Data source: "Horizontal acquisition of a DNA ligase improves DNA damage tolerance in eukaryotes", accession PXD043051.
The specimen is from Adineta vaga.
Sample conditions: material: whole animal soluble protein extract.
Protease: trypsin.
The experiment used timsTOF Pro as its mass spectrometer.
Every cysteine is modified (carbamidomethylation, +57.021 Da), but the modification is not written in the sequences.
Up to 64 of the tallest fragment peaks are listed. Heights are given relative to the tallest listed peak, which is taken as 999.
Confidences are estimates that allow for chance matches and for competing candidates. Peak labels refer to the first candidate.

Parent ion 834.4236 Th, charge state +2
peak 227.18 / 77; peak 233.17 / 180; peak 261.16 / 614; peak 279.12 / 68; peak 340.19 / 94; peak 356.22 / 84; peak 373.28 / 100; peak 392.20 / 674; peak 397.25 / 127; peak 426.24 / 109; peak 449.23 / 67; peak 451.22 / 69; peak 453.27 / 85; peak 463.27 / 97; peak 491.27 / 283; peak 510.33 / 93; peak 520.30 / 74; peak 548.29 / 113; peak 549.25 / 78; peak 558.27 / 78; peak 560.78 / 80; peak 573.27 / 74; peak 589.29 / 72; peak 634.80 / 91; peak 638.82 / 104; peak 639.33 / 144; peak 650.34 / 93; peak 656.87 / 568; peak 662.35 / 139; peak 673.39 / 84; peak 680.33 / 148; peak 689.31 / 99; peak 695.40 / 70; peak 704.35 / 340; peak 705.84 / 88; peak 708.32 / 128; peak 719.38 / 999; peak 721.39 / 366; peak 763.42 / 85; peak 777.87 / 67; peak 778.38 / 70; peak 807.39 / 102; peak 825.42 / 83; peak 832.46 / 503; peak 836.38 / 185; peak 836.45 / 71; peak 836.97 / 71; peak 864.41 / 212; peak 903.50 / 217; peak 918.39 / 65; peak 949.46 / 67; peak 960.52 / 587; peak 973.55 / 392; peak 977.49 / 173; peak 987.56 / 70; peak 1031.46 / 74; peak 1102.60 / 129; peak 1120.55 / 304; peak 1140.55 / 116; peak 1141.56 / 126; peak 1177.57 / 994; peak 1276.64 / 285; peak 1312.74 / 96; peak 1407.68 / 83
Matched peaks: 373.28 [y3 +LLK]; 662.35 [y5 +CE]; 719.38 [y6 +G]; 832.46 [y7 +I]; 903.50 [y8 +A]; 960.52 [y9 +G]; 1120.55 [y10 +C]; 560.78 [y10²⁺]; 1177.57 [y11 +G]; 589.29 [y11²⁺]; 1276.64 [y12 +V]; 638.82 [y12²⁺]; 1407.68 [y13 +M]; 704.35 [y13²⁺]; 777.87 [y14²⁺ +F]; 261.16 [b2 +LF]; 392.20 [b3 +M]; 491.27 [b4 +V]; 548.29 [b5 +G]; 708.32 [b6 +C]; 836.38 [b8 +GA]; 949.46 [b9 +I]; 233.17 [a2]; 463.27 [a4]; 680.33 [a6]; 825.42 [parent-H2O²⁺]; 227.18 [int. LL]; 279.12 [int. FM]; 639.33 [y12²⁺ 13C]; 778.38 [y14²⁺ 13C]
Putative peptide: LFMVGCGAIGCELLK (very strong, 99%)
Modifications: only the fixed ones; Chemical formula: C73H122N18O20S3; Theoretical neutral mass: 1666.8245 Da; Mass error: +4.9 ppm; Intensity explained: 65%; Bonds covered: 11 of 14; Order taken from the database: C11-E12, L13-K15